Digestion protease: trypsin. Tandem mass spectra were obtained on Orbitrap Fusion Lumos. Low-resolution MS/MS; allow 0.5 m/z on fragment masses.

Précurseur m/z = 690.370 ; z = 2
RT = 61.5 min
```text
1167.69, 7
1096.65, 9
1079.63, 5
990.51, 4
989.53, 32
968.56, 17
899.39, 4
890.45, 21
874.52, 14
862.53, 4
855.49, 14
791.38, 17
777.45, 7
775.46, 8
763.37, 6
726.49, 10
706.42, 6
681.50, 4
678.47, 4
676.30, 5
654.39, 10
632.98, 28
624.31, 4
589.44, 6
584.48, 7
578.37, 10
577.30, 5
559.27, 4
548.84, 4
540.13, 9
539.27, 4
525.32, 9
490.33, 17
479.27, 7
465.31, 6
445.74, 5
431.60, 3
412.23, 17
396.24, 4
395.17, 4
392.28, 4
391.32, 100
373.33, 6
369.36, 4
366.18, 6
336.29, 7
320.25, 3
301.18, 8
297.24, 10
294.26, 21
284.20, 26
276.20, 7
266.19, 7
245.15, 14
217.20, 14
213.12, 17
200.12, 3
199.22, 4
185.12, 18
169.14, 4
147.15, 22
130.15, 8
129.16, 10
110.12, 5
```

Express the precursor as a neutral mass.
(m/z − 1.00728) × 2 = 1378.725 Da.

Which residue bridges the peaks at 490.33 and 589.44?
The gap is 99.11, which matches valine (V), residue mass 99.07.

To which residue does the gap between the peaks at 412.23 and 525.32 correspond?
The residue matching the gap of 113.09 is leucine or isoleucine (L/I), residue mass 113.08.

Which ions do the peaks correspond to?
147.15 -> y1 +K, 294.26 -> y2 +F, 391.32 -> y3 +P, 490.33 -> y4 +V, 589.44 -> y5 +V, 726.49 -> y6 +H, 855.49 -> y7 +E, 968.56 -> y8 +L, 1096.65 -> y9 +Q, 548.84 -> y9^2, 1167.69 -> y10 +A, 584.48 -> y10^2, 632.98 -> y11^2 +P, 213.12 -> b2 +DP, 284.20 -> b3 +A, 412.23 -> b4 +Q, 525.32 -> b5 +L, 654.39 -> b6 +E, 791.38 -> b7 +H, 890.45 -> b8 +V, 989.53 -> b9 +V, 129.16 -> y1-H2O, 276.20 -> y2-H2O, 373.33 -> y3-H2O, 1079.63 -> y9-NH3, 266.19 -> b3-H2O, 395.17 -> b4-NH3, 185.12 -> a2, 763.37 -> a7, 862.53 -> a8, 681.50 -> prec-H2O^2, 110.12 -> H immonium, 392.28 -> y3 M+1, 990.51 -> b9 M+1

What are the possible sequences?
DPAQLEHVVPFK
Confidence: near certain

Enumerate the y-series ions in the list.
y1, y2, y3, y4, y5, y6, y7, y8, y9, y10 and y11.

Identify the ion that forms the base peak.
That's y3 at m/z 391.32, in other words the last 3 residues (PFK), charge 1+.

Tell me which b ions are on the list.
b2, b3, b4, b5, b6, b7, b8 and b9.

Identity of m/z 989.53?
It is b9 at m/z 989.53: the first 9 residues (DPAQLEHVV), charge 1+.